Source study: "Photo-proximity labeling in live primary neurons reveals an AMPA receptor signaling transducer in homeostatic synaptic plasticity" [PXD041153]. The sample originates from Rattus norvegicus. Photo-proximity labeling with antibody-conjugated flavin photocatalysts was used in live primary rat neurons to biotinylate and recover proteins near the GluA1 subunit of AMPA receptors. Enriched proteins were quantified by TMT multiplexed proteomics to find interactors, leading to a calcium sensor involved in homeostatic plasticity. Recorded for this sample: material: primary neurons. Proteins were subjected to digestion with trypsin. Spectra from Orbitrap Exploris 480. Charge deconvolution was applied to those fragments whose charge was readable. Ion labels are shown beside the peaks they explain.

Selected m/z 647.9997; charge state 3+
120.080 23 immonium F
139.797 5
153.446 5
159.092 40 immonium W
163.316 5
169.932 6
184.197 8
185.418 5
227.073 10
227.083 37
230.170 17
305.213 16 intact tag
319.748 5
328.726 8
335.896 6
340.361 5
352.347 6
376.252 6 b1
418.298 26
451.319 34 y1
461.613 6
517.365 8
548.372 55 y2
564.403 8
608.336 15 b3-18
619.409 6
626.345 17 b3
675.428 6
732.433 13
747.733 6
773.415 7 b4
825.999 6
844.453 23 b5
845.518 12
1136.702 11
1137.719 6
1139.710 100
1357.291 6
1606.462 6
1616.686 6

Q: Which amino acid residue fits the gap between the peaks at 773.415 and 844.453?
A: The residue matching the gap of 71.038 is alanine (A), residue mass 71.037.

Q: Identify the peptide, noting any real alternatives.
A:
* [TMTpro]-AYSFAM[Oxidation]GC[Carbamidomethyl]WPK[TMTpro], probability 0.98

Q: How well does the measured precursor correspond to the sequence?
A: m/z calculated: 647.9997. Resulting error: -0.1 ppm.

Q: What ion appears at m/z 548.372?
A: The ion y2 accounts for m/z 548.372: the last 2 residues (PK), charge 1+.

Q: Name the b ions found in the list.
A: b1, b3, b4 and b5.